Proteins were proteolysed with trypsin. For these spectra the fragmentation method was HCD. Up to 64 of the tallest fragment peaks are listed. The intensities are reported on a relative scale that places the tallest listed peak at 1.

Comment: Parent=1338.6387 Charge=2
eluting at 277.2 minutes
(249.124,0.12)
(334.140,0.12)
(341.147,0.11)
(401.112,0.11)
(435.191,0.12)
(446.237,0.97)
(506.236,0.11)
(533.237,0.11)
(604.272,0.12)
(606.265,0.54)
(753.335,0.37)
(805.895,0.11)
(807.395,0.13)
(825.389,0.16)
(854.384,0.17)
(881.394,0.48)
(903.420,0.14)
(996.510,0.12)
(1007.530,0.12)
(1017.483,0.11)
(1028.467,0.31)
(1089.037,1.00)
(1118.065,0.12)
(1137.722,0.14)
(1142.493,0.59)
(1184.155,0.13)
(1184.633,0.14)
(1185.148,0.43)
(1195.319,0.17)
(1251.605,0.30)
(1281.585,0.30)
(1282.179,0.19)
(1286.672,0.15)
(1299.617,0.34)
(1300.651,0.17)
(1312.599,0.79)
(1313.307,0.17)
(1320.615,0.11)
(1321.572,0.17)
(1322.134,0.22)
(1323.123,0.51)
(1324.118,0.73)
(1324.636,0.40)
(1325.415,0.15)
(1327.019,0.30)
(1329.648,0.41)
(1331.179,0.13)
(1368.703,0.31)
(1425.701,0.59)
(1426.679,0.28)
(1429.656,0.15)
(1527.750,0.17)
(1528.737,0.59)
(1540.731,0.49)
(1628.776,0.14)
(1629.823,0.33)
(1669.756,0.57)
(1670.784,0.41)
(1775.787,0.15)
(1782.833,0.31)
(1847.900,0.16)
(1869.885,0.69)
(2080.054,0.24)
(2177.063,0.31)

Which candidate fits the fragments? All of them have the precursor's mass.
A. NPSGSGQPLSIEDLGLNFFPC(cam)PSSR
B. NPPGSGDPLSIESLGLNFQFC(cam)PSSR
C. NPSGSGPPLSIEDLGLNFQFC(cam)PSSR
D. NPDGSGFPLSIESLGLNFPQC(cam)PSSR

Candidate C: NPSGSGPPLSIEDLGLNFQFC(cam)PSSR.

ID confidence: firm, 99%
Annotated peaks: 1089.04: y(19)^2; 446.24: y(4); 1312.60: y(11); 1869.89: y(16); 1425.70: y(12); 1142.49: y(9); 1669.76: y(14); 606.27: y(5); 1540.73: y(13); 881.39: y(7); 1329.65: prec-H2O^2; 753.34: y(6); 1782.83: y(15); 2177.06: y(19); 1028.47: y(8); 1251.61: b(13); 2080.05: y(18); 807.40: b(9); 1007.53: b(11)